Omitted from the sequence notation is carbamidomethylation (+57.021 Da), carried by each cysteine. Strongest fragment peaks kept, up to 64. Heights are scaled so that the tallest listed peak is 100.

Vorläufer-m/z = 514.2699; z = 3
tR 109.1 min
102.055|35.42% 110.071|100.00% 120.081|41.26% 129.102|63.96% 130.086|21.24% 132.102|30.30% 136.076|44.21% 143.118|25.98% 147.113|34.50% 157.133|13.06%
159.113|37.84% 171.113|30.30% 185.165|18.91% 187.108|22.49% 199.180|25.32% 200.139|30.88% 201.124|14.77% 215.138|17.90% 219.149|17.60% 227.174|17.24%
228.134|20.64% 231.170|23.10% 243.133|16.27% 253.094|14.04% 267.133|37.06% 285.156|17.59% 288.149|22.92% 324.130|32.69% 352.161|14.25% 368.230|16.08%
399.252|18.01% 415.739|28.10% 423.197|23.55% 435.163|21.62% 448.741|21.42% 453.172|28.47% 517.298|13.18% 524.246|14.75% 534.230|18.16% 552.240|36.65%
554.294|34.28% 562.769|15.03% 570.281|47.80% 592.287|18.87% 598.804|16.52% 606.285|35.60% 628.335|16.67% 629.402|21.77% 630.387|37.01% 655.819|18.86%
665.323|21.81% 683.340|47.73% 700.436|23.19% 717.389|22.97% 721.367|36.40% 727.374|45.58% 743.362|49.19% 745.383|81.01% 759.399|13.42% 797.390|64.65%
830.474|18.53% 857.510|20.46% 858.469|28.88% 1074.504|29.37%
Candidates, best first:
1) VSLRDSSLEADHVI | 99%
Molecular formula: C65H109N19O24
Precursor error: -0.9 ppm
Intensity explained: 39%
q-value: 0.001
Source protein: Protoporphyrinogen oxidase (PPOX, P50336)
Organism: Homo sapiens
Measured neutral mass: 1539.788 Da
Termini: one end was not made by the enzyme
Order not fixed by the main ion series: L3-S7, A10-D11
Annotation: 110.071 (immonium H); 745.383 (b7); 683.340 (y6); 727.374 (b7-H2O); 159.113 (a2); 721.367 (y13²⁺); 102.055 (immonium E); 554.294 (y5); 324.130 (int(ADH)); 132.102 (y1); 858.469 (b8); 453.172 (int(EADH)); 423.197 (int(ADHV)); 231.170 (y2); 717.389 (a7); 187.108 (b2); 665.323 (y6-H2O); 655.819 (b12²⁺); 830.474 (a8); 368.230 (y3); 352.161 (int(DHV))

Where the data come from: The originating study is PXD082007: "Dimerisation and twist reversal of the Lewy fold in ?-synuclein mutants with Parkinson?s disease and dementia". The analysed material came from Homo sapiens. Sample details: material: brain; extract: sarkosyl-insoluble fraction; method: label-free LC-MS/MS, Q Exactive Plus. Digestion protease: trypsin. Fragmented using HCD.